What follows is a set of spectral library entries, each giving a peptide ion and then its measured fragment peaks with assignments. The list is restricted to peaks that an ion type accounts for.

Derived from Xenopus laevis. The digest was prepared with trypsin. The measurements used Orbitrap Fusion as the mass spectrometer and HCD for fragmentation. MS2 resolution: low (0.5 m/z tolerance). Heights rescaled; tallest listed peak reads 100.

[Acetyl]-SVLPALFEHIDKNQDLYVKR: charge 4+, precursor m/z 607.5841
[
#1 (696.28, 100) (y11(2+) or y17(3+))
#2 (211.06, 51) (b2-H2O)
#3 (696.99, 32) (b12(2+))
#4 (765.01, 26) (y12(2+))
#5 (640.29, 25) (y10(2+) or y15(3+))
#6 (903.16, 25) (y14(2+))
#7 (995.18, 23) (y16(2+))
#8 (959.74, 22) (y15(2+))
#9 (663.97, 21) (y16(3+))
#10 (229.03, 20) (b2)
#11 (136.03, 18) (Y immonium)
#12 (829.65, 15) (y13(2+))
#13 (793.44, 13) (y6)
#14 (175.22, 13) (y1)
#15 (733.87, 13) (y18(3+))
#16 (565.21, 12) (y4)
#17 (752.37, 9) (b7-H2O)
#18 (339.75, 7) (y5(2+))
#19 (201.10, 7) (a2)
#20 (1043.81, 7) (y17(2+))
#21 (1035.59, 6) (y8)
#22 (566.23, 6) (y4 isotope)
#23 (518.32, 6) (y8(2+))
#24 (342.21, 6) (b3)
#25 (1163.81, 5) (y9)
#26 (303.18, 5) (y2)
#27 (1278.63, 5) (y10)
#28 (402.23, 5) (y3)
#29 (397.25, 4) (y6(2+))
#30 (1392.85, 3) (b12)
]
Match confidence: 0.99

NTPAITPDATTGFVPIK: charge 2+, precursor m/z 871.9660
[
#1 (1145.58, 100) (y11)
#2 (1246.63, 48) (y12)
#3 (1146.59, 47) (y11 isotope)
#4 (357.19, 39) (y3)
#5 (147.08, 37) (y1)
#6 (129.09, 35) (y1-H2O)
#7 (1247.62, 35) (y12 isotope)
#8 (764.48, 32) (y15(2+))
#9 (384.20, 22) (b4)
#10 (216.12, 21) (b2)
#11 (761.33, 19) (y7)
#12 (1527.68, 17) (y15)
#13 (456.37, 17) (y4)
#14 (1430.80, 16) (y14)
#15 (497.31, 16) (b5)
#16 (573.24, 15) (y11(2+))
#17 (933.45, 15) (y9)
#18 (339.15, 13) (y3-H2O)
]
Match confidence: 0.99

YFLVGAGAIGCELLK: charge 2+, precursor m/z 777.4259
[
#1 (311.13, 100) (b2)
#2 (1031.48, 72) (y11)
#3 (283.08, 61) (a2)
#4 (1032.44, 52) (y11 isotope)
#5 (1130.56, 38) (y12)
#6 (424.20, 27) (b3)
#7 (903.49, 26) (y9)
#8 (129.12, 26) (y1-H2O)
#9 (662.30, 24) (y6)
#10 (1131.62, 22) (y12 isotope)
#11 (242.09, 21) (y2-H2O)
#12 (775.42, 19) (y7)
#13 (1052.55, 16) (b11)
#14 (147.13, 15) (y1)
#15 (1243.63, 14) (y13)
#16 (974.50, 13) (y10)
#17 (1244.70, 13) (y13 isotope)
#18 (425.25, 9) (b3 isotope)
#19 (502.34, 9) (y4)
#20 (495.20, 9) (a4)
#21 (846.43, 7) (y8)
#22 (975.50, 7) (y10 isotope)
#23 (885.49, 7) (y9-H2O)
]
Match confidence: 0.99

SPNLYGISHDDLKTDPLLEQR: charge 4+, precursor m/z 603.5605
[
#1 (755.36, 100) (y6)
#2 (545.25, 52) (y4)
#3 (378.21, 43) (y6(2+))
#4 (756.34, 43) (y6 isotope)
#5 (185.13, 36) (b2)
#6 (136.09, 33) (Y immonium)
#7 (157.01, 32) (a2 or y1-H2O)
#8 (575.39, 31) (b5)
#9 (303.09, 28) (y2)
#10 (919.02, 26) (y16(2+))
#11 (175.13, 24) (y1)
#12 (658.33, 22) (y5)
#13 (722.22, 22) (y12(2+))
#14 (971.48, 22) (y8)
#15 (299.18, 19) (b3)
#16 (432.19, 19) (y3)
#17 (594.30, 18) (y15(3+))
#18 (556.57, 18) (y14(3+))
#19 (705.27, 17) (y18(3+))
#20 (1000.48, 17) (y17(2+))
#21 (412.12, 15) (b4)
#22 (870.41, 14) (y7)
#23 (1082.66, 6) (y9-NH3)
]
Match confidence: 0.99

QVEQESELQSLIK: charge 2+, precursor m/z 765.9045
[
#1 (757.04, 100) (parent-H2O(2+))
#2 (129.06, 92) (y1-H2O)
#3 (147.20, 69) (y1)
#4 (200.19, 69) (a2)
#5 (1303.66, 48) (y11)
#6 (917.44, 43) (y8)
#7 (460.09, 42) (y4)
#8 (701.43, 38) (y6)
#9 (260.12, 32) (y2)
#10 (1046.60, 31) (y9)
#11 (1304.67, 27) (y11 isotope)
#12 (357.06, 26) (b3)
#13 (467.11, 23) (b4-H2O)
#14 (1047.57, 23) (y9 isotope)
#15 (340.08, 21) (b3-NH3)
]
Match confidence: 0.99